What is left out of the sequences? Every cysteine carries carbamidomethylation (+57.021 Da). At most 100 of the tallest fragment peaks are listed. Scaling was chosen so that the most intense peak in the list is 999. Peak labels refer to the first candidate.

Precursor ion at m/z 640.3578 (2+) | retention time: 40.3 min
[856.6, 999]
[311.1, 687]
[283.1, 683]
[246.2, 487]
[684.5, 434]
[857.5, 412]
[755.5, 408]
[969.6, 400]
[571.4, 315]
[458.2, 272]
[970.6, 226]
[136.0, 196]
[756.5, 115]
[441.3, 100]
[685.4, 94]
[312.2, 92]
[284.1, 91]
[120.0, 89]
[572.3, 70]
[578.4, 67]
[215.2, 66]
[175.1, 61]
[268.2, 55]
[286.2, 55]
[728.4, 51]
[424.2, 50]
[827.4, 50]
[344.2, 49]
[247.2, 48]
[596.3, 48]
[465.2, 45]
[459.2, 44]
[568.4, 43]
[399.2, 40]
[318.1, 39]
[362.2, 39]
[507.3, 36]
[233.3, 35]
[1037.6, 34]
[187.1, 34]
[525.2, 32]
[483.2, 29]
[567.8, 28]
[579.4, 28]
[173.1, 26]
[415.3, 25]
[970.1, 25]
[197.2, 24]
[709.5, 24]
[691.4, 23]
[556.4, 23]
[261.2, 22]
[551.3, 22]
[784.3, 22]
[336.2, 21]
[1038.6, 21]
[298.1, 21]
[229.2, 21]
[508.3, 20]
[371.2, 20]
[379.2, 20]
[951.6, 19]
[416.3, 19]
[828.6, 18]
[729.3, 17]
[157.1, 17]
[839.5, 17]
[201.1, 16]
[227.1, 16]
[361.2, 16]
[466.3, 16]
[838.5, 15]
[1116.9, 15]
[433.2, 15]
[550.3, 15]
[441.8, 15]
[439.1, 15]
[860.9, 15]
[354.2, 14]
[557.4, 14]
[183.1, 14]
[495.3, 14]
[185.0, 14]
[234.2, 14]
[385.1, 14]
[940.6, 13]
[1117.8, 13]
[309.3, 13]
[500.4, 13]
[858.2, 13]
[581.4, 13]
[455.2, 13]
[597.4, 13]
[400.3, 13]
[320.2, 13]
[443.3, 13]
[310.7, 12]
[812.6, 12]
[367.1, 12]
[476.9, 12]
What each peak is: 856.6 = y8 | 311.1 = b2 | 283.1 = a2 | 246.2 = y2 | 684.5 = y6 | 857.5 = y8 M+1 | 755.5 = y7 | 969.6 = y9 | 571.4 = y5 | 458.2 = y4 | 756.5 = y7 M+1 | 441.3 = y4-NH3 | 685.4 = y6 M+1 | 120.0 = imm F | 572.3 = y5 M+1 | 578.4 = b5-H2O | 175.1 = y1 | 286.2 = y5^2+ | 424.2 = b3 | 344.2 = y3-NH3 | 596.3 = b5 | 459.2 = y4 M+1 | 568.4 = a5 | 507.3 = b4-H2O | 525.2 = b4 | 579.4 = b5-H2O M+1 | 709.5 = b6 | 691.4 = b6-H2O | 229.2 = y2-NH3 | 597.4 = b5 M+1
Top candidate: YFITAIIPDAR (almost certain)
Modified residues: none
Molecular formula: C61H94N14O16
Explained intensity: 75%
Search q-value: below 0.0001
Protein match: Nitrogen regulatory protein P-II (Nmar_0587, A9A354)
Location: 61-71
Protein's organism: Nitrosopumilus maritimus
Residues the ladder does not order: Y1-F2, P8-D9

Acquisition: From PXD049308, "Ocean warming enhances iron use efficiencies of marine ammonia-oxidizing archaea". Sample: Nitrosopumilus maritimus SCM1. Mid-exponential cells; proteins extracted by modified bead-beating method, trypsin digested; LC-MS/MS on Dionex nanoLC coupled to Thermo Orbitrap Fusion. Recorded for this sample: strain: SCM1; material: whole cells; medium: trace metal clean medium with 1 mM ammonia. Proteins were digested with trypsin. Source instrument: Orbitrap Fusion. Fragment masses are of low resolution, good to about 0.5 m/z.